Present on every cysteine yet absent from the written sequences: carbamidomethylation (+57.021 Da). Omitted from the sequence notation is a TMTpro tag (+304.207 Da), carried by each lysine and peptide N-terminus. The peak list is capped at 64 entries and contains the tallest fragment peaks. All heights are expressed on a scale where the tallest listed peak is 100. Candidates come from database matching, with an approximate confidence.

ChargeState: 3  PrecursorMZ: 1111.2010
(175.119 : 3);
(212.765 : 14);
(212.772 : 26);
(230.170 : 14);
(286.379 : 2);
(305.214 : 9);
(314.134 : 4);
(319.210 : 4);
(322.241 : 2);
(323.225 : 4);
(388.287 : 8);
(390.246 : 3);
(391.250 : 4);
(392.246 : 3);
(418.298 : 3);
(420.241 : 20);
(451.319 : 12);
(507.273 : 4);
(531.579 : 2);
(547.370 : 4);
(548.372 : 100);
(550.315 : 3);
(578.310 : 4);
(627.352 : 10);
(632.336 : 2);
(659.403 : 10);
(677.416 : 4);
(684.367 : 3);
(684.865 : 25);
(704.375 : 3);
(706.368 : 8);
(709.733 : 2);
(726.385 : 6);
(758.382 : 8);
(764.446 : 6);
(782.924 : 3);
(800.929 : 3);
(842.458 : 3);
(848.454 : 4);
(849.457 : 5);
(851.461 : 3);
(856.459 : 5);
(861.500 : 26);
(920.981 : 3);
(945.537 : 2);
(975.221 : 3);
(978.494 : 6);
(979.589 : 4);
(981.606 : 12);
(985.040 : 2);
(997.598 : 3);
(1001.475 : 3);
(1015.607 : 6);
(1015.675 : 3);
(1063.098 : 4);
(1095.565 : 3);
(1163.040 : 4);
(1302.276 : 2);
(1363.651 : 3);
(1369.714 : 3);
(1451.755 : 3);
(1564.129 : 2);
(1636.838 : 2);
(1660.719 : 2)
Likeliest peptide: DSAQKDDM(+15.99)IFEDCGSM(+15.99)PSEPK
Assignment confidence: 0.99
Mods: oxidation on M8 and oxidation on M16 | Molecular formula: C121[13C]21H226N28[15N]6O50S3 | Precursor error: -1.9 ppm | Explained intensity: 56% | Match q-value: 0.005 | Protein: Sodium/potassium-transporting ATPase subunit beta-1 (Atp1b1, P07340) | Location: 114-134 | Species: Rattus norvegicus | Measured neutral mass: 3330.581 Da
Interpreted peaks: 451.319 (y1 +K) | 548.372 (y2 +P) | 677.416 (y3 +E) | 764.446 (y4 +S) | 861.500 (y5 +P) | 1095.565 (y7 +SM(+15.99)) | 420.241 (b1 +D) | 507.273 (b2 +S) | 578.310 (b3 +A) | 706.368 (b4 +Q) | 627.352 (b6++ +KD) | 684.865 (b7++ +D) | 758.382 (b8++ +M(+15.99)) | 659.403 (y3-H2O) | 1363.651 (y10-CH4SO) | 1451.755 (b8-CH4SO) | 392.246 (a1) | 550.315 (a3) | 314.134 (PSE internal) | 305.214 (intact tag)

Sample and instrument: Source species: Rattus norvegicus. Experimental condition: material: whole brain. Enzyme: trypsin. For these measurements the instrument was Orbitrap Fusion and fragmentation was done by HCD.